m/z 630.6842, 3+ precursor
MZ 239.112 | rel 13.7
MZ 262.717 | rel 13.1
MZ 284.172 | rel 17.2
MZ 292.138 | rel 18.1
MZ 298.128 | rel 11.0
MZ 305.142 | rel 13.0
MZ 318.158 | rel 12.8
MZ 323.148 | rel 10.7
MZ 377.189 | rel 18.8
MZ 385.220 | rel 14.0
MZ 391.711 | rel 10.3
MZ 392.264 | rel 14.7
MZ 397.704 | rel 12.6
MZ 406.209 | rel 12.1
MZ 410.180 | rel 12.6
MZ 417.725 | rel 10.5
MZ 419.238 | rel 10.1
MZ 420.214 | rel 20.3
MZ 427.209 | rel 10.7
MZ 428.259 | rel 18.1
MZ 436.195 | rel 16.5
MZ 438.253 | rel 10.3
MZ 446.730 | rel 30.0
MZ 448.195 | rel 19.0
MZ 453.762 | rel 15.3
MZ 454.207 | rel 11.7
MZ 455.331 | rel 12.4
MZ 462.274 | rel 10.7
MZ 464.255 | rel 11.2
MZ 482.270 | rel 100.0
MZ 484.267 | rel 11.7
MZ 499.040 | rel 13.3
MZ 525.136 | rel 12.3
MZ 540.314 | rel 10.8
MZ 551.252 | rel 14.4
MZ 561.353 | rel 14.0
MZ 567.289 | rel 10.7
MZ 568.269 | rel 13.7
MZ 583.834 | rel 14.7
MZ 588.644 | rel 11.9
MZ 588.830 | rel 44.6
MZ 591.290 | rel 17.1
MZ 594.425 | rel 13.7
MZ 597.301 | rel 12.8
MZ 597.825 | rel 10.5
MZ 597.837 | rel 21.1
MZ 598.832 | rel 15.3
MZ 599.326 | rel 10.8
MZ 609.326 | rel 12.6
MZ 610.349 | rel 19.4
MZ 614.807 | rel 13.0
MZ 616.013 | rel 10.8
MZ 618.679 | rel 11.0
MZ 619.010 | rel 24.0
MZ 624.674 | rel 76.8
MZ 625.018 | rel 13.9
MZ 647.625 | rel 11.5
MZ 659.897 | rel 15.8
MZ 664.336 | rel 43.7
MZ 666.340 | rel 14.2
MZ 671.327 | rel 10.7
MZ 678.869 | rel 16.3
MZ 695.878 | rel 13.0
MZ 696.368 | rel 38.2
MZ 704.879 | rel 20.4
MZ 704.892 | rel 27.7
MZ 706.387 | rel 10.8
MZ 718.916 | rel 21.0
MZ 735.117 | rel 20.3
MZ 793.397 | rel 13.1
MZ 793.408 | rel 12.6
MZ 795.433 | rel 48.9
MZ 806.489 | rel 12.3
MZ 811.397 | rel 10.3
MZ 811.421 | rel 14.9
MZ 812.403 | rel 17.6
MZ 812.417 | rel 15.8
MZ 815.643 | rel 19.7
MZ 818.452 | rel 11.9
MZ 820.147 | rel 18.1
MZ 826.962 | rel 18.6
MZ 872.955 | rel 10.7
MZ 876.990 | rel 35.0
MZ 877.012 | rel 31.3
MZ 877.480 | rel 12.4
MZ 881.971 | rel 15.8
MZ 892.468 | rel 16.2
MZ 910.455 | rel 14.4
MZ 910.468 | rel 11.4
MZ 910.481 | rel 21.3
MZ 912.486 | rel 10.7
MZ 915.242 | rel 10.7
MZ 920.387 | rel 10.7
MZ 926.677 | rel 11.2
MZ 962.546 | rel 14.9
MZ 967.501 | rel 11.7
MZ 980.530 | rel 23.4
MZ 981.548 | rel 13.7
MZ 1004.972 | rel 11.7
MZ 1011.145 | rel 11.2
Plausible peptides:
1. HTQSPIFVGKVVDPTHK (prob. 99%)
Modifications: none; Calculated mass: 1889.0159 Da; Precursor mass error: +7.8 ppm; Bond coverage: 14 of 16; Neutral mass: 1889.031 Da; Order not shown by the fragments: Q3-S4, H16-K17
Ion assignments: 239.11 b2, 284.17 y2, 385.22 y3, 406.21 b7++, 436.20 b4-H2O, 446.73 b8-H2O++, 453.76 y8-NH3++, 454.21 b4, 462.27 y8++, 464.26 y4-H2O, 482.27 y4, 540.31 y10++, 551.25 b5, 588.83 b11-H2O++, 597.30 y5, 597.84 b11++, 624.67 parent-H2O+++, 664.34 b6, 695.88 b13-H2O++, 696.37 y6, 704.88 b13++, 718.92 y13++, 793.40 b7-H2O, 795.43 y7, 811.42 b7, 876.99 y16++, 892.47 b8-H2O, 910.48 b8, 962.55 y9-H2O, 967.50 b9

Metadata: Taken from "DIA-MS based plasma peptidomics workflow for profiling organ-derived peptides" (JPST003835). Sample: Mus musculus. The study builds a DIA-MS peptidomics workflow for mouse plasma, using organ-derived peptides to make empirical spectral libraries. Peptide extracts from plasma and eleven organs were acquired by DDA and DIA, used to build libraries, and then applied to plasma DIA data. Sample details: material: plasma; extract: endogenous peptide extract. These are peptides measured without any protease digest. The instrument was timsTOF HT.